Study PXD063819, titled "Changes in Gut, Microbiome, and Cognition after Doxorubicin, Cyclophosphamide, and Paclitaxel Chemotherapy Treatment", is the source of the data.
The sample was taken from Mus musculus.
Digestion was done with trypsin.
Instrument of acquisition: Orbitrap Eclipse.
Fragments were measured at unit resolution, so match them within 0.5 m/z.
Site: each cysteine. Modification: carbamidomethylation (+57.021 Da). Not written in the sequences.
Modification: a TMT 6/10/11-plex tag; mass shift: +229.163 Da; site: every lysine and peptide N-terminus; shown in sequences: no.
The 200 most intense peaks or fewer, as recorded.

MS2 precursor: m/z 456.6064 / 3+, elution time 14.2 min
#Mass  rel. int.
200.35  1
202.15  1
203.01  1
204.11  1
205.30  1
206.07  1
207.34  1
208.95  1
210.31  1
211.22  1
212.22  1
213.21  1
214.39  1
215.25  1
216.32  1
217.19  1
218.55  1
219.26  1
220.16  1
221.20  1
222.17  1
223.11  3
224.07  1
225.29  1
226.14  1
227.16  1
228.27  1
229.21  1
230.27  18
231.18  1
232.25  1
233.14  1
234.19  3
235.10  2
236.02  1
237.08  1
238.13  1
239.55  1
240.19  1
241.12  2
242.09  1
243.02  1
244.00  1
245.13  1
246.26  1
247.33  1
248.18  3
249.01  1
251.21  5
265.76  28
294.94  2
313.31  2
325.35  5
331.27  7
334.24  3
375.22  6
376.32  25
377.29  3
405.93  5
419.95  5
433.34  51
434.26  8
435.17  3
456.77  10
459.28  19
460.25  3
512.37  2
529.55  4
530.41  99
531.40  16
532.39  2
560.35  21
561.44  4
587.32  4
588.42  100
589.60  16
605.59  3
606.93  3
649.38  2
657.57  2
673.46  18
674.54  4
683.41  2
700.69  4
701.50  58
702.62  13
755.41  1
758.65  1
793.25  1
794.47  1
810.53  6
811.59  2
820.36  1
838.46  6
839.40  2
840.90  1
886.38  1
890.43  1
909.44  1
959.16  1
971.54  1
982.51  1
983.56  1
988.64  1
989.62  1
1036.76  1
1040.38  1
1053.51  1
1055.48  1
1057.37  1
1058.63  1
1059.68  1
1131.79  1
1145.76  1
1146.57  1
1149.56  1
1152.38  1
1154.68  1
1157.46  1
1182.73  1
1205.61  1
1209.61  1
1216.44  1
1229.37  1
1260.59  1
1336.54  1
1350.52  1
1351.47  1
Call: TQELHPGK
Est. probability: 0.99
Calculated monoisotopic mass: 1366.7974 Da
Matched intensity: 84%
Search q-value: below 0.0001
Observed mass: 1366.797 Da
Order not shown by the fragments: none
Assignments:
230.27,b2++
265.76,y3++
325.35,y4-H2O++
331.27,b1
334.24,y4++
376.32,y1
377.29,y1 M+1
419.95,b5++
433.34,y2
434.26,y2 M+1
459.28,b2
460.25,b2 M+1
530.41,y3
531.40,y3 M+1
560.35,a3
588.42,b3
589.60,b3 M+1
673.46,a4
683.41,b4-H2O
701.50,b4
702.62,b4 M+1
838.46,b5
839.40,b5 M+1